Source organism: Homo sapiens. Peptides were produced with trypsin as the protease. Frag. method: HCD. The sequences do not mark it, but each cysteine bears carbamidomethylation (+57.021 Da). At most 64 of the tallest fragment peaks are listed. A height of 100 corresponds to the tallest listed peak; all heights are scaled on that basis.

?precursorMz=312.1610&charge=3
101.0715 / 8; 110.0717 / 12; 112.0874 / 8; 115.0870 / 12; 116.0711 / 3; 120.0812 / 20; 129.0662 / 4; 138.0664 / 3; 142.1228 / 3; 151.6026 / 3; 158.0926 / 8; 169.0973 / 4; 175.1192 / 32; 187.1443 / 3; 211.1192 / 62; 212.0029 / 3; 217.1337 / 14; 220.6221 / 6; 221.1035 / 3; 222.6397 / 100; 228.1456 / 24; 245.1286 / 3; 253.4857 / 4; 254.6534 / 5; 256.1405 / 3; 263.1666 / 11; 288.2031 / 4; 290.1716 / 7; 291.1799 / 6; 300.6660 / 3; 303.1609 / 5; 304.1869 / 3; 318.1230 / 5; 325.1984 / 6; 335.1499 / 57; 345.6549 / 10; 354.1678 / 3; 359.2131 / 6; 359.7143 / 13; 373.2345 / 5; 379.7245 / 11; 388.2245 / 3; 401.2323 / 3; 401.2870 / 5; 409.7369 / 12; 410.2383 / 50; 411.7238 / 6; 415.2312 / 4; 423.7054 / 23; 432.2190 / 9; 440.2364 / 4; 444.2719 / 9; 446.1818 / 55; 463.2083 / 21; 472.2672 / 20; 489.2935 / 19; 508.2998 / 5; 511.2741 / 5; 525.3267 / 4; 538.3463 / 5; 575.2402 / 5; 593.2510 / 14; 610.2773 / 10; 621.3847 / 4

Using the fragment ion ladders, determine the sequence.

The 3+ precursor at m/z 312.1610 corresponds to a neutral mass of 933.461 Da.

y series, reading in from the C-terminus, initial value water plus a proton (19.018):
y1 175.1192: +156.1014 = R
y2 335.1499: +160.0307 = C(+57.02)
y3 463.2083: +128.0584 = Q
y4 610.2773: +147.0690 = F
MH+ - last y ion: 324.19 = a gap, left open

b series, N-terminal residue first, counted from a proton (1.007):
b2 228.1456: +227.1383 = maybe A + R, or L/I + N, or Q + V; order not shown
b3 325.1984: +97.0528 = P
b4 472.2672: +147.0688 = F
End of the b ladder to MH+ - H2O: 444.19 = a gap, left open

Partial sequence: (227.1383 Da)PFQCR.

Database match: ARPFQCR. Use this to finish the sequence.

Gap 227.1383 -> AR (227.138)
Calculated mass 933.460 Da; observed 933.461 Da.

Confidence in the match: 99%
Peaks accounted for:
101.0715  Imm-Q
112.0874  Imm-R-NH3
120.0812  Imm-F
158.0926  y1-NH3
175.1192  y1
211.1192  b2-NH3
217.1337  internal PF-CO
228.1456  b2
245.1286  internal PF
300.6660  b5^2+
318.1230  y2-NH3
325.1984  b3
335.1499  y2
345.6549  y5-NH3^2+
354.1678  y5^2+
401.2323  internal RPF
423.7054  y6-NH3^2+
432.2190  y6^2+
444.2719  a4
446.1818  y3-NH3
463.2083  y3
472.2672  b4
593.2510  y4-NH3
610.2773  y4